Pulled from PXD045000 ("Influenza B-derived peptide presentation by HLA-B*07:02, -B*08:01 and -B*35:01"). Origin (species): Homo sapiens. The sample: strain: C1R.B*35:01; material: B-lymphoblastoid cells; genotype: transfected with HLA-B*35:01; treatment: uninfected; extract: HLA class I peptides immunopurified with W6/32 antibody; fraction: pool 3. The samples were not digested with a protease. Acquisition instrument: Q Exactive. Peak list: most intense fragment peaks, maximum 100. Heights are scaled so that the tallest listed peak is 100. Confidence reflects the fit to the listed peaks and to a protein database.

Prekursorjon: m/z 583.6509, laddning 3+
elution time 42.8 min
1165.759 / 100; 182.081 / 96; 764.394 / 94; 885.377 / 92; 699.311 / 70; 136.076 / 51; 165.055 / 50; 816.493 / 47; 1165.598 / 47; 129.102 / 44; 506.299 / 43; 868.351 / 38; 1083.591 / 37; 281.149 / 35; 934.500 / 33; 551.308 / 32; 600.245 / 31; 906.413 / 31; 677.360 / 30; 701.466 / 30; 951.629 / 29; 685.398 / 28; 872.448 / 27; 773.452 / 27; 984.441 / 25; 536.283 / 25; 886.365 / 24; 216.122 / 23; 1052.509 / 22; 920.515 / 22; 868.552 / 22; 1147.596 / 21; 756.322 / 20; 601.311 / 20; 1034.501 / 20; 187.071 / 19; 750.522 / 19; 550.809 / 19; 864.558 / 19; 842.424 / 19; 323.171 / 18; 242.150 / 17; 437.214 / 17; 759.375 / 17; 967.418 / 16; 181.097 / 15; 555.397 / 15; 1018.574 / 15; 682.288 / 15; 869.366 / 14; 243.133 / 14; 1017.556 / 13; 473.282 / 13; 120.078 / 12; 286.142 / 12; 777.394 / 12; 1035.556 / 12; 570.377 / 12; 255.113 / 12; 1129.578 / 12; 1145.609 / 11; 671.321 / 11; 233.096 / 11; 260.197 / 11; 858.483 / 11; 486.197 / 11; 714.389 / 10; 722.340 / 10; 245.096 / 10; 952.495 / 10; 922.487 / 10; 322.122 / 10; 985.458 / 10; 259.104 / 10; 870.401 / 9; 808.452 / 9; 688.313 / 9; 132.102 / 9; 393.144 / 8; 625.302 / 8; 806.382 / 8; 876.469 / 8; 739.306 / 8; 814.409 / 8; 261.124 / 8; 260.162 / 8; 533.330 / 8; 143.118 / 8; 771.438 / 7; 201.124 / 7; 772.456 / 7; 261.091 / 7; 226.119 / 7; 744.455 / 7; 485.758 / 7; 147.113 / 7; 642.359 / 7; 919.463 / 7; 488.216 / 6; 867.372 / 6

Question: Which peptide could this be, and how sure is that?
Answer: LPKM[Oxidation]DITGLSGNPYVK, 0.99

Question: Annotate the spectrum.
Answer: y1-H2O = 129.10, imm. Y = 136.08, y1 = 147.11, y4 = 506.30, b5 = 601.31, y6 = 677.36, b6 = 714.39, y7 = 764.39, b8-CH4SO = 808.45, b8 = 872.45, y9 = 934.50, y10-H2O = 1017.56, y10 = 1035.56, b11 = 1129.58

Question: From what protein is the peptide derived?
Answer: Synaptotagmin-11 (SYT11, Q9BT88), residues 318 to 333.

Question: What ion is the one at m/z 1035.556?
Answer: Peak m/z 1035.556 -> y10: the last 10 residues (TGLSGNPYVK), charge 1+.